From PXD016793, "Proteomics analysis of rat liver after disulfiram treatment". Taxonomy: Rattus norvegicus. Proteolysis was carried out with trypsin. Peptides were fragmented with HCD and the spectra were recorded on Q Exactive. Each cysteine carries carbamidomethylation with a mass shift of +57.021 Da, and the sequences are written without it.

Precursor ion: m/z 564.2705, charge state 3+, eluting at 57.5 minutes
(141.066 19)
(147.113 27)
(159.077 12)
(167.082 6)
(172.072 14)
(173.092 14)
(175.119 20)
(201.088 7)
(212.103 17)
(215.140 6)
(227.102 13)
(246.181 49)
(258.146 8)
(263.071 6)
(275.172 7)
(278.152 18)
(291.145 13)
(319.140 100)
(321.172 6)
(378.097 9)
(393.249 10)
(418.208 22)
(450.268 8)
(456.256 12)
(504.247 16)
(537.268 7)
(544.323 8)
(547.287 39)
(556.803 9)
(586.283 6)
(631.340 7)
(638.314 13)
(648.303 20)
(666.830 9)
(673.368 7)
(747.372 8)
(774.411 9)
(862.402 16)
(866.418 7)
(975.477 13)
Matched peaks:
y_1: 147.113
y_6: 648.303
b_2-H2O: 141.066
y_2: 278.152
b_3-H2O: 212.103
y_8: 862.402
y_4: 504.247
y_9: 975.477
b_2: 159.077
y_13++: 666.830
y_7: 747.372
Interpretation: GTAEDGGKLDVGSPEMK
Estimated confidence: secure
Formula: C69H115N19O28S
Mass error: +1.0 ppm
Bond coverage: 9 of 16
From protein: B-cell receptor-associated protein (Bcap31, A0A0G2JXK2)
Position in protein: 194-210